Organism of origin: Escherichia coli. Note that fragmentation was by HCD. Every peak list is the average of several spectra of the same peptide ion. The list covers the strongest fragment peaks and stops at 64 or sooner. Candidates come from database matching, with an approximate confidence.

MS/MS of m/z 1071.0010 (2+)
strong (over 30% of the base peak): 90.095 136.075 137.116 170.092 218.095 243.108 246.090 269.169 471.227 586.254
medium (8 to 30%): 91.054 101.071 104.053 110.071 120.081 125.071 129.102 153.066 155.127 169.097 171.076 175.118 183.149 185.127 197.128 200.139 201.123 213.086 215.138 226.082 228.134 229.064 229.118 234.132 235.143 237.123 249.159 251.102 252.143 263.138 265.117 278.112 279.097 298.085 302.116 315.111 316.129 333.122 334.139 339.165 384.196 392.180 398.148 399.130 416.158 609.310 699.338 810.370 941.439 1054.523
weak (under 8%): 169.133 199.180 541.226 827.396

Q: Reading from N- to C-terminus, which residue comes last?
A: Lysine, i.e. K.

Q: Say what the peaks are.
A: Q immonium (101.071) | M immonium (104.053) | Y immonium (136.075) | y1-H2O (137.116) | y1 (155.127) | int(IN-CO) (200.139) | int(ID-CO) (201.123) | a2 (218.095) | int(IN) (228.134) | b2-NH3 (229.064) | int(ID) (229.118) | int(YV-CO) (235.143) | int(TY-CO) (237.123) | int(NQ) (243.108) | b2 (246.090) | int(DY-CO) (251.102) | y2-NH3 (252.143) | int(YV) (263.138) | int(TY) (265.117) | y2 (269.169) | int(DY) (279.097) | b3-H2O (315.111) | b3 (333.122) | y3 (384.196) | int(DYI) (392.180) | b4-H2O (416.158) | y4 (471.227) | int(YVDY) (541.226) | y5 (586.254) | y6 (699.338) | y7-NH3 (810.370) | y7 (827.396) | y8 (941.439) | y9 (1054.523)

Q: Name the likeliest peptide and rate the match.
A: NMSTYVDYIINQIDSDNK(+8.01) 0.99

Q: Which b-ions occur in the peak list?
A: b2 and b3.

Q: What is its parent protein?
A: Outer membrane porin F (ompF, P02931), residues 328 to 345.